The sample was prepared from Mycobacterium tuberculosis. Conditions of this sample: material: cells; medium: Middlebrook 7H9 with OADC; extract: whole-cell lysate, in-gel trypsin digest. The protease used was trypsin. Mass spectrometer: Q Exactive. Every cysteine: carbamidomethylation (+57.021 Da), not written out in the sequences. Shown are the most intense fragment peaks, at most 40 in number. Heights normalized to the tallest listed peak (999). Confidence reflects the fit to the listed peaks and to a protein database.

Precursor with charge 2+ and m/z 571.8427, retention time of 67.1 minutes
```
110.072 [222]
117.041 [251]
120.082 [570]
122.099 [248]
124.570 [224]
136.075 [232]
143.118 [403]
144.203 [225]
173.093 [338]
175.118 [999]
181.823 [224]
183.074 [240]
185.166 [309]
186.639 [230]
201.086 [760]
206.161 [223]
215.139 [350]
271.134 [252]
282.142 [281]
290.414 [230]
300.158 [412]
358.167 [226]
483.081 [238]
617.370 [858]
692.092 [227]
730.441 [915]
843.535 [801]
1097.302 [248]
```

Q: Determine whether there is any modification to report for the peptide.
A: No.

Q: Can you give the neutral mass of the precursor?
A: 1141.671 Da, where the mass equals 2 times (m/z − 1.00728).

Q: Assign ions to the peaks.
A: 175.12 y1 +R; 617.37 y5; 730.44 y6 +L; 843.54 y7 +L; 201.09 b2 +EA; 300.16 b3 +V; 183.07 b2-H2O; 282.14 b3-H2O; 173.09 a2; 215.14 internal LT

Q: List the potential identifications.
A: EAVLLTLLDR (99%)